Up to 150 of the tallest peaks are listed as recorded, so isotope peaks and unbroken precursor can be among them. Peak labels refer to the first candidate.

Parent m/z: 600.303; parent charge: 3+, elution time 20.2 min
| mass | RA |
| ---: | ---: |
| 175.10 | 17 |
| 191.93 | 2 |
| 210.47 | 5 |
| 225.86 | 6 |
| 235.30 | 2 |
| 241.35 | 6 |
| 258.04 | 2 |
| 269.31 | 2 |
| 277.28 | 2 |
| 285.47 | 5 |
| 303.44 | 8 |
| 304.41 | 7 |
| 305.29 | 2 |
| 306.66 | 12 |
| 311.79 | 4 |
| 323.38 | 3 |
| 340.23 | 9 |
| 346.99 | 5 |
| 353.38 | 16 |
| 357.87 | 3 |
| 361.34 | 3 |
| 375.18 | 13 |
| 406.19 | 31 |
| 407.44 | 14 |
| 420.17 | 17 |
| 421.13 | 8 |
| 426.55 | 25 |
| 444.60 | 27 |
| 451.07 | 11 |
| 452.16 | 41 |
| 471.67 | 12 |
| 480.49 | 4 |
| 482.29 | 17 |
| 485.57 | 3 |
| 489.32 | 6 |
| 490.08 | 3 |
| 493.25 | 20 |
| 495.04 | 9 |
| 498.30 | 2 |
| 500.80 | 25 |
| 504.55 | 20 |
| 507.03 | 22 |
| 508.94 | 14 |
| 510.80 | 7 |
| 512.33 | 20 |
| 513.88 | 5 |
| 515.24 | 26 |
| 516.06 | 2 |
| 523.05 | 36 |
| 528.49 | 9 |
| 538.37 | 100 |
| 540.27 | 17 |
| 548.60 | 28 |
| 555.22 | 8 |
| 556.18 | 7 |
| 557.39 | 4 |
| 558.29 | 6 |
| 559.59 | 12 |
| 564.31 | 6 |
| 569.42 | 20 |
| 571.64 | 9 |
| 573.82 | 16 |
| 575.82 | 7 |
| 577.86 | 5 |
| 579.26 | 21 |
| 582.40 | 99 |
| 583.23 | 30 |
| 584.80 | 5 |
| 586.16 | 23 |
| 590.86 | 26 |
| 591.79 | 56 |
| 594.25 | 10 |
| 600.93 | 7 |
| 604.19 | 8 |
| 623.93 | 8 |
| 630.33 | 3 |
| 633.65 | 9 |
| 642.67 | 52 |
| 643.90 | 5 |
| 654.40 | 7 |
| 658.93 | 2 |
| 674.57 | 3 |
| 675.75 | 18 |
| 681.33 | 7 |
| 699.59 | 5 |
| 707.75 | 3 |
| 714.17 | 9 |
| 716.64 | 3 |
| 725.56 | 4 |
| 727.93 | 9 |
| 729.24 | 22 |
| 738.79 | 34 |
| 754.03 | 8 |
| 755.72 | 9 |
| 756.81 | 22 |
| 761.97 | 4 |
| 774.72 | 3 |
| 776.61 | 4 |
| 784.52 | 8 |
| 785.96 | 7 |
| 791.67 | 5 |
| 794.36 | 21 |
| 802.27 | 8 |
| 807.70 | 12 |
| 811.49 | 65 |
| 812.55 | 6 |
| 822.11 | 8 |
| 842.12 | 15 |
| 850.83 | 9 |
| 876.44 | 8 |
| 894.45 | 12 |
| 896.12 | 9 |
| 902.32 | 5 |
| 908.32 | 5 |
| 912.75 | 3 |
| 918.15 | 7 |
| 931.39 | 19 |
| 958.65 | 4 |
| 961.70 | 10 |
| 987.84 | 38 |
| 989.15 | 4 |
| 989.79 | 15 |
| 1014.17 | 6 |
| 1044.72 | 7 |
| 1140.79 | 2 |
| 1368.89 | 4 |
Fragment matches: 175.10 = y1 | 406.19 = y7^2 | 452.16 = b4 | 495.04 = b8^2 | 515.24 = y4 | 516.06 = y4 13C | 538.37 = y13^3 | 586.16 = y5 | 591.79 = y10-H2O^2 | 642.67 = b11^2 | 674.57 = y11^2 | 714.17 = y6 | 738.79 = y12^2 | 811.49 = y7 | 812.55 = y7 13C
Match: SVHQFEIM[Oxidation]PQAPDKR
Posterior probability: 99%
PTMs: oxidation on M8; Formula: C78H123N23O24S; Share of listed intensity explained: 28%; Backbone bonds with an ion: 8 of 14; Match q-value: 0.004; Species: Trichococcus patagoniensis; Measured neutral mass: 1797.887 Da

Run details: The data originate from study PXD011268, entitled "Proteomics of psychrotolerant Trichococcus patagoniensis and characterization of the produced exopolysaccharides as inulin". Species of origin: Trichococcus patagoniensis. Experimental condition: strain: DSM 18806T; material: cells; treatment: growth at 30 °C; extract: French press lysate, in-gel tryptic digest; fraction: gel slice b. Protease: trypsin. Recorded with CID fragmentation (instrument: LTQ Orbitrap). Expect fragment mass errors of up to 0.5 m/z.